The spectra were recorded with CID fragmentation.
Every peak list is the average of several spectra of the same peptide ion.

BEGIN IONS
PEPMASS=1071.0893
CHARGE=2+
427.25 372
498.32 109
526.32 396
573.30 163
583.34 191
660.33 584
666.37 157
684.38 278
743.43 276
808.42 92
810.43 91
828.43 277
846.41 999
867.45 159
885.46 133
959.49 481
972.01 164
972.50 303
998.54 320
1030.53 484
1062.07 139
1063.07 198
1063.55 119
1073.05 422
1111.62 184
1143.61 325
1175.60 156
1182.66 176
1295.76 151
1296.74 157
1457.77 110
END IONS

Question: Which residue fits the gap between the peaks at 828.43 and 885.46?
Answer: Difference 57.03, in line with glycine (G) (residue mass 57.02).

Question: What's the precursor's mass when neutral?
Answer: Neutral mass = 2 × (m/z − 1.00728) = 2140.164 Da.

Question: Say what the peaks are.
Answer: y6 (573.30) | y7 (660.33) | y8 (846.41) | y9 (959.49) | y10 (1030.53) | y11 (1143.61) | y15 (1457.77) | y17++ (808.42) | y20++ (972.01) | b4 (427.25) | b5 (526.32) | b6 (583.34) | b7 (684.38) | b9 (828.43) | b10 (885.46) | b11 (998.54) | b12 (1111.62) | b13 (1182.66) | b14 (1295.76) | b7-H2O (666.37) | b9-H2O (810.43) | b10-H2O (867.45) | a5 (498.32) | precursor-H2O++ (1062.07) | y20++ isotope (972.50) | b14 isotope (1296.74)

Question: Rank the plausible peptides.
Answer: VVLDVGTGSGILAIWSAQAGAR
Confidence: 99%

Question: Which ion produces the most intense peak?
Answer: m/z 846.41: y8, the last 8 residues (WSAQAGAR), charge 1+.

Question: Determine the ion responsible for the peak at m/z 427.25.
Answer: The m/z 427.25 peak is b4, meaning the first 4 residues (VVLD), charge 1+.

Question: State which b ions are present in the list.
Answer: b4, b5, b6, b7, b9, b10, b11, b12, b13 and b14.